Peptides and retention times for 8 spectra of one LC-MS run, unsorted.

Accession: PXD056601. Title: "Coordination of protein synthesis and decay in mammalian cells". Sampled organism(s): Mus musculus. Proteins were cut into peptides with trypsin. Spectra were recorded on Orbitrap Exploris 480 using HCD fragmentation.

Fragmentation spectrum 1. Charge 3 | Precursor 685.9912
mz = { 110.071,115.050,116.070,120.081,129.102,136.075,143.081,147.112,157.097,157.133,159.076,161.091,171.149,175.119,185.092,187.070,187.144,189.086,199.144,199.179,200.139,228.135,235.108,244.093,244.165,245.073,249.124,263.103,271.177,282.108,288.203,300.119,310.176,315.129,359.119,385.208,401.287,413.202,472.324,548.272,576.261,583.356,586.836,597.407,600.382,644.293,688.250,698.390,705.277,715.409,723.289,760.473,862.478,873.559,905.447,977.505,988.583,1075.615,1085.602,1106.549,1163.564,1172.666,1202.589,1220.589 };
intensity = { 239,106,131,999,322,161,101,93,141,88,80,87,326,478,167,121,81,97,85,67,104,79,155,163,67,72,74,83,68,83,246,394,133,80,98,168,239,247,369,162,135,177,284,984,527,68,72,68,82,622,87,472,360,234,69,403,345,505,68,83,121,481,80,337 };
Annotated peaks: y1 (175.119); y2 (288.203); y3 (401.287); y4 (472.324); y5 (600.382); y6 (715.409); y7 (862.478); y8 (977.505); y9 (1106.549); y10 (1163.564); y11 (1220.589); b2 (189.086); b7 (723.289); y2-NH3 (271.177); y5-NH3 (583.356); y11-H2O (1202.589); b7-H2O (705.277); a2 (161.091); internal GG (115.050); internal GE-CO (159.076); internal GE (187.070); internal LGG (228.135); internal DF-CO (235.108); internal DQ (244.093); internal TF (249.124); internal DF (263.103); internal DQA (315.129); internal GGED (359.119); immonium F (120.081)
Likeliest peptide: STNGDTFLGGEDFDQALLR (99%)
Likely interfering peptide: VVPSDLYPLVLR (2+, m/z 685.90): b2 (199.144); y5 (597.407); y6 (760.473); y7 (873.559); y8 (988.583); y9 (1075.615); y10 (1172.666)
Elution time: 118.5 minutes

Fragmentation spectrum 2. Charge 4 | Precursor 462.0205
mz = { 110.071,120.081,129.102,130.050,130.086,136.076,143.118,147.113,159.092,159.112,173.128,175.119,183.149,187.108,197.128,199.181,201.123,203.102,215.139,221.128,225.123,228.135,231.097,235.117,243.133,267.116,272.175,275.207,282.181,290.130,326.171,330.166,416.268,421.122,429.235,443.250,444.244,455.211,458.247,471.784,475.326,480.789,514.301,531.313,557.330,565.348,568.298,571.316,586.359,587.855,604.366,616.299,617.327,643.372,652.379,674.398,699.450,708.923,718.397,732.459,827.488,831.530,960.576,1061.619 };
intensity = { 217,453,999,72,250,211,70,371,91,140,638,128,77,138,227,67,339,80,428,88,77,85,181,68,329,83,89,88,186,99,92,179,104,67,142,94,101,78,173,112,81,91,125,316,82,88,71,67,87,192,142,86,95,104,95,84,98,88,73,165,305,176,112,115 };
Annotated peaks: y1 (147.113); y2 (275.207); y4 (475.326); y4+++ (159.112); y5 (604.366); y6 (732.459); y7 (831.530); y7++ (416.268); y8 (960.576); y8++ (480.789); y9 (1061.619); y9++ (531.313); y10++ (587.855); y11++ (652.379); y12++ (708.923); b2 (187.108); b4 (429.235); y1-H2O (129.102); y1-NH3 (130.086); y5-H2O (586.359); y8-H2O++ (471.784); y11-H2O++ (643.372); b3-H2O (282.181); internal SLE (330.166); internal SLEL (443.250); internal VKES (444.244)
Likeliest peptide: VSLELELTEVKESLKK (99%)
Elution time: 102.1 minutes

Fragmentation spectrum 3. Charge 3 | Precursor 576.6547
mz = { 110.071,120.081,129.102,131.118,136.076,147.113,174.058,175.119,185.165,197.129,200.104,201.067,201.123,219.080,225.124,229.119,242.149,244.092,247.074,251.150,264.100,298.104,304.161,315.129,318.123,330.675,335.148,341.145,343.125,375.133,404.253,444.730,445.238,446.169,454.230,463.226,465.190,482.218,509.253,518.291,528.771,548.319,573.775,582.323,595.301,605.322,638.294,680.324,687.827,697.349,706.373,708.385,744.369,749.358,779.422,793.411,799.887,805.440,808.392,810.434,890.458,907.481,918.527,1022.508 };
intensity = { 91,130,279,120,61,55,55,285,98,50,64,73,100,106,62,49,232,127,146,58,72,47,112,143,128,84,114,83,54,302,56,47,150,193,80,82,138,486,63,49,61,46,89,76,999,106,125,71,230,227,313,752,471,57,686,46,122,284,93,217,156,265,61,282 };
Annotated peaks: y1 (147.113); y4 (404.253); y5 (518.291); y6 (605.322); y7 (706.373); y8 (805.440); y9 (918.527); b2 (229.119); b6 (697.349); b7 (810.434); y1-H2O (129.102); b6-NH3 (680.324); b7-NH3 (793.411); a2 (201.123)
Likeliest peptide: DLKPENILVTSNGTVK (99%)
Likely interfering peptide: MDQAIIFC(+57.02)R (2+, m/z 577.28): y1 (175.119); b2 (247.074); y2 (335.148); b3 (375.133); b4 (446.169); y3 (482.218); y4 (595.301); y5 (708.385); y6 (779.422); y7 (907.481); y8 (1022.508)
Elution time: 86.9 minutes

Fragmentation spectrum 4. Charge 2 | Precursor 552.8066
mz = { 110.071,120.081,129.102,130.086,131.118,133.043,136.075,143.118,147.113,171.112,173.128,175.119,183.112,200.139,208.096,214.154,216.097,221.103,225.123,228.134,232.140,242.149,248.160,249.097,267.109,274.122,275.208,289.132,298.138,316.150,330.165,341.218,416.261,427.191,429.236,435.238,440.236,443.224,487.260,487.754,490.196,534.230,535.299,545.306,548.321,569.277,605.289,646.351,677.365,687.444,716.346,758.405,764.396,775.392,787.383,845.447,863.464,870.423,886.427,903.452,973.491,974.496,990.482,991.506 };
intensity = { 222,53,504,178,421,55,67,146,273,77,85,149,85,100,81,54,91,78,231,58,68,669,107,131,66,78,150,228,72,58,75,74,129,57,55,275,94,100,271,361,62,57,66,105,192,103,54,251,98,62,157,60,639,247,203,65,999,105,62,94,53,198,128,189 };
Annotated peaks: y1 (147.113); y2 (275.208); y3 (435.238); y4 (548.321); y5 (677.365); y6 (764.396); y7 (863.464); b2 (242.149); b3 (341.218); y1-H2O (129.102); y1-NH3 (130.086); y7-H2O (845.447); y8-NH3 (974.496); y8-H2O++ (487.260); y8-NH3++ (487.754); b2-NH3 (225.123); a2 (214.154); internal QV-CO (200.139); internal QV (228.134); internal LC(+57.02) (274.122); internal C(+57.02)K (289.132); internal VSE-H2O (298.138); internal VSE (316.150); internal SEL (330.165); internal VSEL (429.236); internal SELC(+57.02) (490.196); immonium C(cam) (133.043)
Likeliest peptide: IQVSELC(+57.02)KK (99%)
Elution time: 52.7 minutes

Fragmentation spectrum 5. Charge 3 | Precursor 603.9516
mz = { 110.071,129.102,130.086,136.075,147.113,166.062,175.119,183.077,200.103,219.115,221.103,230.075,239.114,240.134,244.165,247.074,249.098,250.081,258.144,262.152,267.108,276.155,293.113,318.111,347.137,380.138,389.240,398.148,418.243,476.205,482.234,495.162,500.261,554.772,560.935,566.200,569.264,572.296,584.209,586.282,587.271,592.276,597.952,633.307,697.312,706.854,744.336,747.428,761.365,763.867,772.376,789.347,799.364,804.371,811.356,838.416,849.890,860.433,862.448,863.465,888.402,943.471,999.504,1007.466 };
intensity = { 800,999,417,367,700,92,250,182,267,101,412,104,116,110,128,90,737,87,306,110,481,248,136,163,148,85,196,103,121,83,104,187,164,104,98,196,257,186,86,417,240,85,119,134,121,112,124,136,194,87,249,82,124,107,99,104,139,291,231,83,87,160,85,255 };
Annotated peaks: y1 (147.113); y2 (276.155); y3 (389.240); y6 (747.428); y7 (862.448); y8 (999.504); y8++ (500.261); y12++ (706.854); y13++ (772.376); y14+++ (560.935); b2 (267.108); b3 (398.148); b5 (584.209); y1-H2O (129.102); y1-NH3 (130.086); y2-H2O (258.144); y13-NH3++ (763.867); b2-H2O (249.098); b3-H2O (380.138); b4-H2O (495.162); b5-H2O (566.200); a2 (239.114); parent-H2O+++ (597.952); internal MD (247.074); internal MDA (318.111); internal HDTK (482.234); immonium H (110.071)
Likeliest peptide: EHMDAINHDTKELEK (99%)
Likely interfering peptide: AQM(+15.99)VQEDLEK (2+, m/z 603.79): b2 (200.103); b3 (347.137); y5 (633.307); y6 (761.365); y7 (860.433); y8 (1007.466)
Elution time: 49.6 minutes

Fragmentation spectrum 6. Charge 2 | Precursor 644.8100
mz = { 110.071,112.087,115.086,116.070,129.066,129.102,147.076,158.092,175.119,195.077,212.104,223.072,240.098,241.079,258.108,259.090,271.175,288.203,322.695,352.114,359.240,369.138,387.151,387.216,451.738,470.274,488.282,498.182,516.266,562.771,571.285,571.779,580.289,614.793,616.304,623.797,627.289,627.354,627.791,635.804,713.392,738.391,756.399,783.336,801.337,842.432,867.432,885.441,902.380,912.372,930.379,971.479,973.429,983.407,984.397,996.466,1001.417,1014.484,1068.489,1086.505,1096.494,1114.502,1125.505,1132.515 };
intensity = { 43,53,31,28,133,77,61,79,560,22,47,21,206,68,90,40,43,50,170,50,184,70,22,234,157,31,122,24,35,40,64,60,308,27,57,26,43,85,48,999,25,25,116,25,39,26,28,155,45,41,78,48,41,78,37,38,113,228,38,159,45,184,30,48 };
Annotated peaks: y1 (175.119); y2 (288.203); y3 (359.240); y4 (488.282); y5++ (322.695); y6++ (387.216); y7++ (451.738); y9++ (580.289); b2 (258.108); b3 (387.151); b6 (801.337); b7 (930.379); b8 (1001.417); b9 (1114.502); y1-NH3 (158.092); y2-NH3 (271.175); y4-H2O (470.274); y5-NH3 (627.354); y6-NH3 (756.399); y7-NH3 (885.441); y8-NH3 (1014.484); y9-H2O++ (571.285); y9-NH3++ (571.779); b2-H2O (240.098); b2-NH3 (241.079); b3-H2O (369.138); b4-H2O (498.182); b7-H2O (912.372); b8-H2O (983.407); b8-NH3 (984.397); b9-H2O (1096.494); a7 (902.380); a9 (1086.505); parent-H2O++ (635.804); immonium R-NH3 (112.087)
Likeliest peptide: EQEEEREAIR (99%)
Elution time: 39.0 minutes

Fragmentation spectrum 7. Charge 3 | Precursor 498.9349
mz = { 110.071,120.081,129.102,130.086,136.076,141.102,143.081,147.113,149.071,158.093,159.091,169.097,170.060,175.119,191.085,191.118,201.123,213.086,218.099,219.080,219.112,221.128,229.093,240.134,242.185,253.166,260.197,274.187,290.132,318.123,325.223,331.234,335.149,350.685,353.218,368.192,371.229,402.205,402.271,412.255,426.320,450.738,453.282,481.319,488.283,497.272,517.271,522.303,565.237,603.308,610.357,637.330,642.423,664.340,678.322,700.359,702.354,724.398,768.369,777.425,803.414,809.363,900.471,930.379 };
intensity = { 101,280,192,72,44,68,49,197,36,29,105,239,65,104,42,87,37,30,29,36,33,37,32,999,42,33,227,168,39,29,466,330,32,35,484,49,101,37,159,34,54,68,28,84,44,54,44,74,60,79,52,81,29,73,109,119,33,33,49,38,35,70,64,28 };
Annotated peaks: y1 (175.119); y2 (274.187); y4 (488.283); y5 (603.308); y6 (700.359); y6++ (350.685); b5 (497.272); b6 (610.357); b7 (724.398); y1-NH3 (158.093); b5-H2O++ (240.134); b8-H2O (777.425); internal PKV (325.223)
Likeliest peptide: GPKVDINAPDVDVR (99%)
Elution time: 74.9 minutes

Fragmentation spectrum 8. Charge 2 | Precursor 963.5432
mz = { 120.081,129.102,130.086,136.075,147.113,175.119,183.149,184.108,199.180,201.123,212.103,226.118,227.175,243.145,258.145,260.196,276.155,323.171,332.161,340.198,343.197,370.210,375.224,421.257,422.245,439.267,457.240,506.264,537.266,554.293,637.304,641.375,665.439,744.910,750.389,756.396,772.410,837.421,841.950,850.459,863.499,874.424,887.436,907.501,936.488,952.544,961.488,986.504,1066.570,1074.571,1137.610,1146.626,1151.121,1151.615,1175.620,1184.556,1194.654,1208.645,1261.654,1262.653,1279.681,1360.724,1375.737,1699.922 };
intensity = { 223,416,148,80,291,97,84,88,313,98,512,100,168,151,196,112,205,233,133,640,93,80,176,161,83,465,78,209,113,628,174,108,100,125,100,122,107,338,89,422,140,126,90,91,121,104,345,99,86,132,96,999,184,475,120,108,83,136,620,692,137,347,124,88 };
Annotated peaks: y1 (147.113); y2 (276.155); y3 (375.224); y4 (506.264); y5 (637.304); y6 (750.389); y7 (837.421); y8 (936.488); y10 (1146.626); y11 (1261.654); y12 (1360.724); y13++ (744.910); y15 (1699.922); y15++ (850.459); b2 (227.175); b6 (665.439); y1-H2O (129.102); y1-NH3 (130.086); y2-H2O (258.145); y15-NH3++ (841.950); a2 (199.180); internal PN-CO (184.108); internal SL (201.123); internal PN (212.103); internal NK (243.145); internal SLM (332.161); internal PNK (340.198); internal KVD (343.197); internal PNKV (439.267); internal NKVD (457.240); internal PNKVD (554.293); y11 M+1 (1262.653)
Likeliest peptide: ILPNKVDPLVSLMMVEK (99%)
Likely interfering peptide: VGLTNYAAAYC(+57.02)TGLLLAR (2+, m/z 964.01): y1 (175.119); y9 (1066.570); y10 (1137.610); y11 (1208.645); y12 (1279.681)
Elution time: 120.8 minutes